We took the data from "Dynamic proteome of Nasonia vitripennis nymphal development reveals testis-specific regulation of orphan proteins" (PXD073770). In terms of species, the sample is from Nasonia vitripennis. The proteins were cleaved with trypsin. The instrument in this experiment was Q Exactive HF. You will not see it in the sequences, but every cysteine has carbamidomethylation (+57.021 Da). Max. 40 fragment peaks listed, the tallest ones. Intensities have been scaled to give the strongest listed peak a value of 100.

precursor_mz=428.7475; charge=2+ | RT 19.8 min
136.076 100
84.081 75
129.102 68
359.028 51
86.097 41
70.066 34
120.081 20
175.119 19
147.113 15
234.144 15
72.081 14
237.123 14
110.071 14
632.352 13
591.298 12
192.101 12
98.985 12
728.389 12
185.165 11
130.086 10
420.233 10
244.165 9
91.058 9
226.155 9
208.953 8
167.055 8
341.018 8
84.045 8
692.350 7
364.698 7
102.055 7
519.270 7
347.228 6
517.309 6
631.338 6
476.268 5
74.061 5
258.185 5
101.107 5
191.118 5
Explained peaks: 175.119 y1 +R, 631.338 y5, 728.389 y6 +P, 364.698 y6(2+), 226.155 b2 +KP, 101.107 a1, 420.233 p-17(2+), 70.066 P immonium, 84.081 K-17 immonium, 86.097 L/I immonium
First choice: KPDDLIR
Assignment confidence: strong
Molecular formula: C37H65N11O12; Theoretical neutral mass: 855.4814 Da; Mass error: -1.1 ppm; Intensity explained: 31%; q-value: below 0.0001; From protein: Cytochrome P450 (100121139, A0A7M6UFX5); Neutral mass: 855.480 Da; Stretches of unproven order: D3-I6